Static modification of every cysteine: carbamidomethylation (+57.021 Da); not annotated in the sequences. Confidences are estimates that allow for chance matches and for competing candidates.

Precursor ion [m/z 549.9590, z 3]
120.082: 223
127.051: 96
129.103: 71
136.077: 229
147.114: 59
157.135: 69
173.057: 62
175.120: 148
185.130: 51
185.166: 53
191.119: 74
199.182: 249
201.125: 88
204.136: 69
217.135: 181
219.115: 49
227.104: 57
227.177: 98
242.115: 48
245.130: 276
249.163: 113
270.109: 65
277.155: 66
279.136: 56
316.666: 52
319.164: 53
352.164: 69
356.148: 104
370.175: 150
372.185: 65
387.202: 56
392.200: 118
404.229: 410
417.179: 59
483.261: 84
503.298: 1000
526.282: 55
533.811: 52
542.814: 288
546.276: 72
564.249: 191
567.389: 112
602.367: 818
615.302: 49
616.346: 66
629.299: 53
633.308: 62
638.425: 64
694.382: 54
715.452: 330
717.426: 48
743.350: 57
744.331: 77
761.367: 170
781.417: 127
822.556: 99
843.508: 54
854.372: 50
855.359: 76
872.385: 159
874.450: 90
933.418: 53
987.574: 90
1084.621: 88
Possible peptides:
1. GDPFFPGSQLVVTQR (99%)
Modifications: none
Mass error: +8.2 ppm
Bonds covered: 11 of 14
From protein: Doublecortin domain-containing protein 2B (DCDC2B, A2VCK2)
Protein's organism: Homo sapiens
Explained peaks:
120.082: 223 (Imm-F)
127.051: 96 (?)
129.103: 71 (?)
136.077: 229 (?)
147.114: 59 (?)
157.135: 69 (?)
173.057: 62 (b2)
175.120: 148 (y1)
185.130: 51 (?)
185.166: 53 (?)
191.119: 74 (?)
199.182: 249 (?)
201.125: 88 (int. VT)
204.136: 69 (?)
217.135: 181 (int. PF-CO)
219.115: 49 (?)
227.104: 57 (?)
227.177: 98 (?)
242.115: 48 (a3)
245.130: 276 (int. PF)
249.163: 113 (?)
270.109: 65 (b3)
277.155: 66 (?)
279.136: 56 (?)
316.666: 52 (?)
319.164: 53 (?)
352.164: 69 (?)
356.148: 104 (?)
370.175: 150 (int. PGSQ)
372.185: 65 (?)
387.202: 56 (y3-NH3)
392.200: 118 (int. PFF)
404.229: 410 (y3)
417.179: 59 (b4)
483.261: 84 (int. PGSQL)
503.298: 1000 (y4)
526.282: 55 (?)
533.811: 52 (y10-H2O(2+))
542.814: 288 (y10(2+))
546.276: 72 (int. PFFPG)
564.249: 191 (b5)
567.389: 112 (?)
602.367: 818 (y5)
615.302: 49 (?)
616.346: 66 (y11(2+))
629.299: 53 (?)
633.308: 62 (int. PFFPGS)
638.425: 64 (?)
694.382: 54 (?)
715.452: 330 (y6)
717.426: 48 (?)
743.350: 57 (?)
744.331: 77 (?)
761.367: 170 (?)
781.417: 127 (?)
822.556: 99 (?)
843.508: 54 (y7)
854.372: 50 (?)
855.359: 76 (?)
872.385: 159 (?)
874.450: 90 (?)
933.418: 53 (b9)
987.574: 90 (y9)
1084.621: 88 (y10)

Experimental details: The sample was taken from Homo sapiens. How were the ions fragmented? By HCD.